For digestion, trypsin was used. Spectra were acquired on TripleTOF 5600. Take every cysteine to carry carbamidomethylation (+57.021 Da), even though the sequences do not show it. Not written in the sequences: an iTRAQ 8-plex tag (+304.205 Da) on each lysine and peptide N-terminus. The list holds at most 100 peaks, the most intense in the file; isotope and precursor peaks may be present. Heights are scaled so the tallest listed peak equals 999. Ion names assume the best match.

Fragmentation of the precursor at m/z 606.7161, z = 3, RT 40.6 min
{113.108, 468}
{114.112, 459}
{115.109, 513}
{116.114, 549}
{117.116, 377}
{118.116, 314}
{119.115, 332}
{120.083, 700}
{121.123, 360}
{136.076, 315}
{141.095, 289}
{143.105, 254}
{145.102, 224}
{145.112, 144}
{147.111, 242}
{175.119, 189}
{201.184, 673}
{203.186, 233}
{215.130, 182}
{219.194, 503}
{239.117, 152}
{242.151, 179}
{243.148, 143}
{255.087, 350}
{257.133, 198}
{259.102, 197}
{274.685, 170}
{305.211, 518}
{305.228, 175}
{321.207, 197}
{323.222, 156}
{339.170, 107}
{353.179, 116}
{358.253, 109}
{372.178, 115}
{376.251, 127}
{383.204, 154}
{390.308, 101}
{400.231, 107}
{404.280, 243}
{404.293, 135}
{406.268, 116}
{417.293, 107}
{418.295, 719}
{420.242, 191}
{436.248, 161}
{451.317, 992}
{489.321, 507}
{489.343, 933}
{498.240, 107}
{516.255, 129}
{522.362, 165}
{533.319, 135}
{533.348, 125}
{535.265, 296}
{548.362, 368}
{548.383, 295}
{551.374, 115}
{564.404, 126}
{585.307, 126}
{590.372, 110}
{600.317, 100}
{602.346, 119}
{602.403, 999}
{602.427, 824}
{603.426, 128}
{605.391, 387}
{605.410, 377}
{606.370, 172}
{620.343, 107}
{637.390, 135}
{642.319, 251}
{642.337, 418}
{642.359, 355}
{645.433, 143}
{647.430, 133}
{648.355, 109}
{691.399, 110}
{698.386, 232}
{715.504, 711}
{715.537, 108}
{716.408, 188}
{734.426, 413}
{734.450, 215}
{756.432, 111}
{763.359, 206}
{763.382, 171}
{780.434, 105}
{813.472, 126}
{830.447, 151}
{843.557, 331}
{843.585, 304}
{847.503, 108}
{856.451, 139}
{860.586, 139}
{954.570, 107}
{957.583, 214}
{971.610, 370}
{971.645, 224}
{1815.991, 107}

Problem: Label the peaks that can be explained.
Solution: 451.317 is y1 +K, 548.362 is y2 +P, 274.685 is y2 2+, 734.426 is y4 +EG, 847.503 is y5 +I, 418.295 is b1 +I, 489.343 is b2 +A, 602.427 is b3 +L, 715.504 is b4 +L, 843.557 is b5 +Q, 971.610 is b6 +Q, 716.408 is y4-H2O, 957.583 is y6-H2O, 954.570 is b6-NH3, 390.308 is a1, 305.211 is cleaved tag, 113.108 is tag reporter, 114.112 is tag reporter, 115.109 is tag reporter, 116.114 is tag reporter, 117.116 is tag reporter, 118.116 is tag reporter, 119.115 is tag reporter, 121.123 is tag reporter, 603.426 is b3 iso1

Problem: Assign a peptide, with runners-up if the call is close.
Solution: IALLQQIEGPK
Confidence: 99%